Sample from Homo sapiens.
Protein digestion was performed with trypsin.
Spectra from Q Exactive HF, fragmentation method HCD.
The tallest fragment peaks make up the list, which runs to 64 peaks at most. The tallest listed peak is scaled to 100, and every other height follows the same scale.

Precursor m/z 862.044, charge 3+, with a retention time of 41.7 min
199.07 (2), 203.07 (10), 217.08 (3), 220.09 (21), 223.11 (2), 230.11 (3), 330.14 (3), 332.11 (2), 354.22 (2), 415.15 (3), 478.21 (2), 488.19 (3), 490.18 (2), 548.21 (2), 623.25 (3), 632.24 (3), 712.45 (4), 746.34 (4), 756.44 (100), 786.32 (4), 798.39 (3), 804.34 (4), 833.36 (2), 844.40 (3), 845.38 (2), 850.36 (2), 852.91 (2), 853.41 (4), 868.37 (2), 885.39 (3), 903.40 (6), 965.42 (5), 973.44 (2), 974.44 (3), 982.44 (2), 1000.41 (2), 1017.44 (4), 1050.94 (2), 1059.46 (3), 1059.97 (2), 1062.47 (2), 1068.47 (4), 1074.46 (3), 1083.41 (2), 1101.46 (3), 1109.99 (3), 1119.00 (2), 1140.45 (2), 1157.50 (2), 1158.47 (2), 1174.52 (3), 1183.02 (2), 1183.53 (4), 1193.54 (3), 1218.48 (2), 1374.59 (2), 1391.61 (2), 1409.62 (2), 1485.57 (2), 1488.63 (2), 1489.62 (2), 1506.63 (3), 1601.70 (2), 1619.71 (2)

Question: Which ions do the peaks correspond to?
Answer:
ion	m/z
y2	220.09
y9	965.42
y11	1193.54
y13	1409.62
b2	217.08
b3	332.11
b7	804.34
b8	903.40
b9	1017.44
b10	1074.46
b13	1391.61
b14	1506.63
b15	1619.71
b18^2+	982.44
b20^2+	1068.47
b21^2+	1119.00
b22^2+	1183.02
y2-NH3	203.07
y3-H2O	330.14
b2-H2O	199.07
b4-H2O	415.15
b7-H2O	786.32
b8-H2O	885.39
b9-NH3	1000.41
b11-H2O	1157.50
b11-NH3	1158.47
b13-NH3	1374.59
b14-H2O	1488.63
b14-NH3	1489.62
b15-H2O	1601.70
b18-H2O^2+	973.44
b20-H2O^2+	1059.46
b21-H2O^2+	1109.99
b22-NH3^2+	1174.52
internal TQ	230.11
b22^2+ iso1	1183.53

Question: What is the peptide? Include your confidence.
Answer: ESDTKNEVNGTSEDIKSEGDTQSN
ID confidence: 99%

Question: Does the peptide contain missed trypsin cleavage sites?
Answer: Cleavage was missed after K5 and K16, for a total of 2.

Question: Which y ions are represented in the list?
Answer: y2, y9, y11 and y13.